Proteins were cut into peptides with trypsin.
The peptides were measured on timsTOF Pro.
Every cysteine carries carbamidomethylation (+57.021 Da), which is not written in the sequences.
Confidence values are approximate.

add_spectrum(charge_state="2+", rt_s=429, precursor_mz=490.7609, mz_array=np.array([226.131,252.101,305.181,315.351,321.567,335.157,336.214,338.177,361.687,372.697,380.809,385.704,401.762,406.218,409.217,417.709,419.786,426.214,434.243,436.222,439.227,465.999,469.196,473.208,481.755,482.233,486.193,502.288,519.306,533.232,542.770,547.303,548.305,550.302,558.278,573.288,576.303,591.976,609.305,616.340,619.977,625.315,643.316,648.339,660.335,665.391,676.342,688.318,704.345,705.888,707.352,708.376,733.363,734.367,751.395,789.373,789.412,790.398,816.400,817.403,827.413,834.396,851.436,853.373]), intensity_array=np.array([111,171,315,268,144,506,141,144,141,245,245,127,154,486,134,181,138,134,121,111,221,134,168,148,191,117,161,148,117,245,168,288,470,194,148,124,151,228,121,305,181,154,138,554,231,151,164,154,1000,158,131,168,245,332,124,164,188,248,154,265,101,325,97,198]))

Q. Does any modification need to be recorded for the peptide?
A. Negative.

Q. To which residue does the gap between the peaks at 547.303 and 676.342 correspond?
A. The distance between the peaks is 129.039, which fits the residue mass of glutamate (E), 129.043.

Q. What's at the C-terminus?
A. Lysine, i.e. K.

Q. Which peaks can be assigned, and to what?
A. 305.181 = y3, 547.303 = b4, 676.342 = b5, 733.363 = b6, 417.709 = b7 2+, 816.400 = b7-H2O, 406.218 = a3, 519.306 = a4, 481.755 = p-H2O 2+

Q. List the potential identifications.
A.
1. RNYIEGTK, fairly confident, 95%